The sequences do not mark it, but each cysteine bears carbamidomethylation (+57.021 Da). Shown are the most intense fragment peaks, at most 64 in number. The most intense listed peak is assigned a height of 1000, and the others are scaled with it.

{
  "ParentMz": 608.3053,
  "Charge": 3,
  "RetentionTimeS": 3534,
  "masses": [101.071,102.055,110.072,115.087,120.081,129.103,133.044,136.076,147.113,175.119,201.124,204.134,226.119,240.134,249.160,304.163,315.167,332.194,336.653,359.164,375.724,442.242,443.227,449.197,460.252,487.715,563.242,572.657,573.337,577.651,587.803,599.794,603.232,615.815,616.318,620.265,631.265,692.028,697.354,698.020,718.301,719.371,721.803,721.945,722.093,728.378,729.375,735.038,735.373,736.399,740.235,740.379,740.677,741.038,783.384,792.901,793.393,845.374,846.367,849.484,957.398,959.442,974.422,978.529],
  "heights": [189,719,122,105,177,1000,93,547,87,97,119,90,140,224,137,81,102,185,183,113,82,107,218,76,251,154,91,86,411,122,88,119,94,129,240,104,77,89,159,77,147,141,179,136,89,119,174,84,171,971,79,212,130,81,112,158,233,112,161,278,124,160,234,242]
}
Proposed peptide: PSYTNGPQEIYIQQGK
Confidence: very high, 99%
Close rivals: nothing close
Formula: C81H123N21O27
Observed mass: 1821.894 Da
Stretches of unproven order: P1-N5, P7-Q8
Peak identities: 101.071 Imm-Q, 102.055 Imm-E, 129.103 y1-18, 136.076 Imm-Y, 147.113 y1, 204.134 y2, 315.167 y3-17, 332.194 y3, 442.242 y4-18, 443.227 y4-17, 460.252 y4, 563.242 b5, 573.337 y5, 620.265 b6, 719.371 y6-17, 729.375 y13-18^2+, 736.399 y6, 845.374 b8, 849.484 y7, 957.398 b9-17, 974.422 b9, 978.529 y8

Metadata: Sample details: material: tempeh; extract: SDS lysate, S-Trap tryptic peptides. Protease for the digest: trypsin. The instrument in this experiment was Orbitrap Exploris 480; ions were fragmented by HCD.